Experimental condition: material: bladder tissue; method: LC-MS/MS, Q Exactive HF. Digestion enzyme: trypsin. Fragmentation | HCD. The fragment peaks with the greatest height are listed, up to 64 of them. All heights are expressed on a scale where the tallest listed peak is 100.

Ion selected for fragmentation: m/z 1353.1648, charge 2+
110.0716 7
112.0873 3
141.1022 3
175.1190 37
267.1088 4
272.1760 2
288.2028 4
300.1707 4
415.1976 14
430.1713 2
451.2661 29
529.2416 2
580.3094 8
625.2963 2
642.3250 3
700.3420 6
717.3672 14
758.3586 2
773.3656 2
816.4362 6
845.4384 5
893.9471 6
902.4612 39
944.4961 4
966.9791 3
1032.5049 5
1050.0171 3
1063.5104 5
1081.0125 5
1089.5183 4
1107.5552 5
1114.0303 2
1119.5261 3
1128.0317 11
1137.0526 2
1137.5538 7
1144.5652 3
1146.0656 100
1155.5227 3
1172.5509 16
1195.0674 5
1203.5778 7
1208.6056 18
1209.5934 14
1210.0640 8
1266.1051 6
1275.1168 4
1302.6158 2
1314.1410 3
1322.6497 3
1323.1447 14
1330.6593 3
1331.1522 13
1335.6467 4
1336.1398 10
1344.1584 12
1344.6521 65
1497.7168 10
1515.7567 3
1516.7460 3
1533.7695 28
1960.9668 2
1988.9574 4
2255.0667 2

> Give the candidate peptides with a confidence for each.
* IWDLNMENRPVETYQVHEYLR (firm)

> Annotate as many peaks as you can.
y1 175.1190; y2 288.2028; y3 451.2661; y4 580.3094; y5 717.3672; y6 816.4362; y7 944.4961; y8 1107.5552; y9 1208.6056; y12 1533.7695; y13^2+ 845.4384; y14^2+ 902.4612; y15^2+ 966.9791; y16^2+ 1032.5049; y17^2+ 1089.5183; y18^2+ 1146.0656; y19^2+ 1203.5778; b2 300.1707; b3 415.1976; b5 642.3250; b6 773.3656; b9 1172.5509; b12 1497.7168; b16 1988.9574; b17^2+ 1063.5104; b18 2255.0667; b18^2+ 1128.0317; b20^2+ 1266.1051; y5-17 700.3420; y12-18 1515.7567; y12-17 1516.7460; y14-17^2+ 893.9471; y17-17^2+ 1081.0125; y18-18^2+ 1137.0526; y18-17^2+ 1137.5538; y19-17^2+ 1195.0674; b5-17 625.2963; b9-17 1155.5227; b18-17^2+ 1119.5261; a2 272.1760; a16 1960.9668; p-18^2+ 1344.1584; p-17^2+ 1344.6521; internal HE 267.1088; internal HEY 430.1713; internal WDLN 529.2416; H immonium 110.0716; R-17 immonium 112.0873